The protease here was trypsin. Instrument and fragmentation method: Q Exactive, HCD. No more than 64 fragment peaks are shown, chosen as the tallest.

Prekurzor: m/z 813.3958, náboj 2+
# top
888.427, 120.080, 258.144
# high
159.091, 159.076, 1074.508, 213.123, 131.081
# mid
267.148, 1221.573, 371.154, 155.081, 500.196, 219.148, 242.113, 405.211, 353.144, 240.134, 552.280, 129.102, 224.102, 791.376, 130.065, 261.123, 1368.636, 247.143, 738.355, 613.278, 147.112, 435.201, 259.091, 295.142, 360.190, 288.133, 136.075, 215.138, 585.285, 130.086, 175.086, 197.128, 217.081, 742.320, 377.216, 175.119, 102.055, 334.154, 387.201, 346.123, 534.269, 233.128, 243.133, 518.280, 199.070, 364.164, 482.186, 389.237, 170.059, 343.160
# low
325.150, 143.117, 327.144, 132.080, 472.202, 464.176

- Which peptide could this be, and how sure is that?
  SAVFFWPGSEELEK (confident)

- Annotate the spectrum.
  Imm-E at 102.055; Imm-F at 120.080; y1-18 at 129.102; y1-17 at 130.086; a2 at 131.081; y1 at 147.112; int PG at 155.081; b2 at 159.076; Imm-W at 159.091; int SE-18 at 199.070; int EL-28 at 215.138; int SE at 217.081; int VF-28 at 219.148; int PGS-18 at 224.102; b3-18 at 240.134; int PGS at 242.113; int EL at 243.133; int VF at 247.143; b3 at 258.144; int EE at 259.091; int FF-28 at 267.148; int FF at 295.142; int FW at 334.154; int SEE at 346.123; int PGSE at 371.154; a4 at 377.216; b4-18 at 387.201; y3 at 389.237; b4 at 405.211; int PGSEE at 500.196; y4 at 518.280; b5-18 at 534.269; b5 at 552.280; int PGSEEL at 613.278; b6 at 738.355; y7 at 791.376; y8 at 888.427; y9 at 1074.508; y10 at 1221.573; y11 at 1368.636

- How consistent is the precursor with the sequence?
  The m/z should be 813.3959 in theory, so the error is -0.2 ppm.

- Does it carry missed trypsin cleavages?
  Zero missed sites.

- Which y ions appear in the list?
  y1, y3, y4, y7, y8, y9, y10 and y11.